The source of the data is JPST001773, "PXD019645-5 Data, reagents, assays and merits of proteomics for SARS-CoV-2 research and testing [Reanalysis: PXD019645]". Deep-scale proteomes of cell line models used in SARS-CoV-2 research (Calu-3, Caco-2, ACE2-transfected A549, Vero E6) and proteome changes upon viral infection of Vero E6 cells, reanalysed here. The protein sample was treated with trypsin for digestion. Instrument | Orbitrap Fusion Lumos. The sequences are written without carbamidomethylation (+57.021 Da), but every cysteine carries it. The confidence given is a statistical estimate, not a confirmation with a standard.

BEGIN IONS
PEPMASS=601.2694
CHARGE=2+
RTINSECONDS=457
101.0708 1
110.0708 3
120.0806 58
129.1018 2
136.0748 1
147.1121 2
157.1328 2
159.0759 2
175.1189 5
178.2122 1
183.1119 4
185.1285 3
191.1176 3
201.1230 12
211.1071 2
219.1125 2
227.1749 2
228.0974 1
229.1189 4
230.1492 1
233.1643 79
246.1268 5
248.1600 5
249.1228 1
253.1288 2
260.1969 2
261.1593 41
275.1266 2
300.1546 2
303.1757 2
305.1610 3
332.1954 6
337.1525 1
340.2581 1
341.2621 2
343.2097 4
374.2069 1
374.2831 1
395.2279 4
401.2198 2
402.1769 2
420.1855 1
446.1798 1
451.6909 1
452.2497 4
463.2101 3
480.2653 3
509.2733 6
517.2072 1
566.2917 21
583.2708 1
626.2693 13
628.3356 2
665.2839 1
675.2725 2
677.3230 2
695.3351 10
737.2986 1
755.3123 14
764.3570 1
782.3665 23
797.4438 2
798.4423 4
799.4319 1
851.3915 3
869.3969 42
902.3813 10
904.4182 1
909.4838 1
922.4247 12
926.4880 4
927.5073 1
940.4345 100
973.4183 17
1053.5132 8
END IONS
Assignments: imm F (120.0806) | y7+ (973.4183) | y5+ (755.3123) | y4+ (626.2693) | a2+ (201.1230) | y6+ (902.3813) | y1+ (175.1189) | b2+ (229.1189) | y3+ (463.2101) | b2-H2O+ (211.1071) | y2+ (303.1757) | b3+ (300.1546) | y3-NH3+ (446.1798) | y6++ (451.6909) | y5-H2O+ (737.2986) | imm Y (136.0748) | imm Q (101.0708)
Candidate peptides:
#1 EVAFEYCQR (prob. 0.99)
Mods: only the fixed ones
Molecular formula: C52H76N14O17S
Calculated monoisotopic mass: 1200.5234 Da
Matched intensity: 25%
Bond coverage: 7 of 8
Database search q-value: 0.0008
Neutral mass: 1200.524 Da